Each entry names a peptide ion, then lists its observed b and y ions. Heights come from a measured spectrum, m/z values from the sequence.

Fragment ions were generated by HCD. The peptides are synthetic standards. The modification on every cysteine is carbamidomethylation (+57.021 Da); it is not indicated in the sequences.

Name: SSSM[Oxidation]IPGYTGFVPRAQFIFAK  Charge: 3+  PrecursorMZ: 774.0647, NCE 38
147.113 100 y1
175.071 20 b2
183.113 40 y3^2
218.150 69 y2
365.218 53 y3
409.139 12 b4
478.302 12 y4
588.848 11 y10^2
899.986 15 y16^2
1077.620 50 y9
1176.689 32 y10
1380.779 29 y12
1481.826 22 y13

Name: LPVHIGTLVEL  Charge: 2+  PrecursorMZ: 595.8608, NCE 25
132.102 18 y1
211.144 2 b2
261.145 27 y2
310.213 1 b3
359.716 1 b7^2
360.213 7 y3
416.258 14 b8^2
447.271 4 b4
465.792 25 b9^2
473.297 1 y4
530.313 72 b10^2
539.319 7 y10^2
560.355 9 b5
574.345 1 y5
617.377 2 b6
631.366 1 y6
718.425 10 b7
744.450 1 y7
831.509 46 b8
881.509 2 y8
930.577 100 b9
980.578 2 y9
1059.620 36 b10
1077.630 4 y10

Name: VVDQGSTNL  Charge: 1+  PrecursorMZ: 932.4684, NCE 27
199.144 93 b2
347.193 40 y3
442.230 96 b4
491.246 58 y5
499.251 100 b5
619.305 97 y6
734.332 82 y7
801.374 72 b8

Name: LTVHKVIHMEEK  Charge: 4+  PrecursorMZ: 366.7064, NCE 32
147.113 93 y1
276.155 65 y2
384.206 61 y9^3
393.694 15 y6^2
405.198 19 y3
417.229 15 y10^3
507.276 41 y8^2
536.238 100 y4
575.805 76 y9^2
673.297 56 y5
786.381 42 y6
885.450 53 y7
1013.545 15 y8

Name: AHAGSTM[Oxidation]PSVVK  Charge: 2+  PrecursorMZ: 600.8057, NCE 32
147.113 13 y1
209.103 100 b2
246.181 10 y2
280.140 26 b3
337.162 4 b4
424.194 2 b5
428.685 2 b9^2
529.334 18 y5
565.287 21 y11^2
672.277 11 b7
777.417 1 y7
856.362 2 b9
864.450 2 y8
921.471 20 y9
955.430 5 b10
992.508 47 y10
1054.499 2 b11

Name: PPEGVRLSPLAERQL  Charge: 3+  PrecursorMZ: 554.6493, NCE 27
132.102 1 y1
195.113 1 b2
260.160 1 y2
318.677 1 b6^2
324.155 1 b3
375.219 1 b7^2
413.743 3 y7^2
416.262 2 y3
418.735 3 b8^2
457.259 1 y8^2
523.803 2 b10^2
545.304 3 y4
559.322 2 b11^2
591.851 1 y10^2
616.341 5 y5
623.843 2 b12^2
641.385 1 y11^2
669.896 11 y12^2
701.894 1 b13^2
729.425 2 y6
734.418 17 y13^2
782.944 100 y14^2
826.478 3 y7
836.462 1 b8
913.510 1 y8
1026.594 1 y9

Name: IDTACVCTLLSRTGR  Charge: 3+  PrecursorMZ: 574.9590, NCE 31
175.119 3 y1
229.118 31 b2
232.140 1 y2
288.664 1 y5^2
330.166 9 b3
333.188 2 y3
345.206 1 y6^2
401.203 1 b4
401.748 1 y7^2
452.272 4 y8^2
532.287 26 y9^2
561.234 1 b5
576.321 1 y5
581.822 33 y10^2
661.837 84 y11^2
697.356 50 y12^2
747.879 100 y13^2
774.879 1 b14^2
802.489 1 y7
805.393 81 y14^2
903.537 1 y8
1063.568 1 y9

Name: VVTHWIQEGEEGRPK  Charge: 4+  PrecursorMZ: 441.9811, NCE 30
147.113 11 y1
199.144 26 b2
229.148 11 y4^2
244.166 29 y2
293.669 13 y5^2
312.169 3 b5^2
358.190 5 y6^2
386.701 41 y7^2
432.740 5 b7^2
437.251 12 b4
451.222 17 y8^2
457.288 83 y4
489.244 32 y12^3
497.261 8 b8^2
515.252 16 y9^2
522.927 41 y13^3
555.950 30 y14^3
571.794 14 y10^2
586.331 100 y5
623.330 17 b5
664.833 35 y11^2
715.373 34 y6
733.363 11 y12^2
736.414 9 b6
772.395 66 y7
783.887 4 y13^2
901.437 37 y8
1029.496 10 y9

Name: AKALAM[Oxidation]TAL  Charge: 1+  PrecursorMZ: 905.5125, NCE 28
200.139 10 b2
271.176 12 b3
304.187 11 y3
384.261 36 b4
451.222 11 y4
455.298 59 b5
522.259 18 y5
602.333 45 b6
703.381 68 b7
706.380 17 y7
774.418 100 b8

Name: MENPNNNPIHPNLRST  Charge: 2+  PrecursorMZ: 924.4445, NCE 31
261.090 9 b2
375.133 7 b3
476.283 5 y4
687.378 100 y6
737.381 22 y13^2
794.403 7 y14^2
814.315 9 b7
824.437 27 y7
864.915 5 b15^2
1034.574 35 y9
1148.617 8 y10
1161.511 12 b10
1262.660 7 y11
1473.756 5 y13

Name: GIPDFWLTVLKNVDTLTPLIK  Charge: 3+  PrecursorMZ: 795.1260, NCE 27
147.113 20 y1
171.113 10 b2
260.197 10 y2
470.334 33 y4
621.377 15 y11^2
677.919 10 y12^2
777.977 48 y14^2
785.513 16 y7
834.519 41 y15^2
850.456 11 b15^2
900.540 41 y8
927.559 37 y16^2
1001.093 44 y17^2
1029.540 17 b9
1058.606 31 y18^2
1107.133 100 y19^2
1113.651 26 y10
1241.746 9 y11

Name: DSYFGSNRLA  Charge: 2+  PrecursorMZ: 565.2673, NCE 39
203.066 9 b2
203.139 2 y2
359.240 3 y3
366.130 2 b3
382.706 1 y7^2
473.283 6 y4
560.315 14 y5
617.337 100 y6
764.405 73 y7
927.468 9 y8

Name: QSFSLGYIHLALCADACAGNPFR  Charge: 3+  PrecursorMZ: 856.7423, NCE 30
175.119 71 y1
216.098 49 b2
363.166 23 b3
419.240 72 y3
590.305 75 y5
661.342 78 y6
821.372 81 y7
836.888 24 y15^2
892.409 96 y8
893.430 49 y16^2
1003.472 47 y18^2
1007.436 96 y9
1078.474 83 y10
1103.530 18 y20^2
1238.504 100 y11
1351.588 66 y12
1422.625 56 y13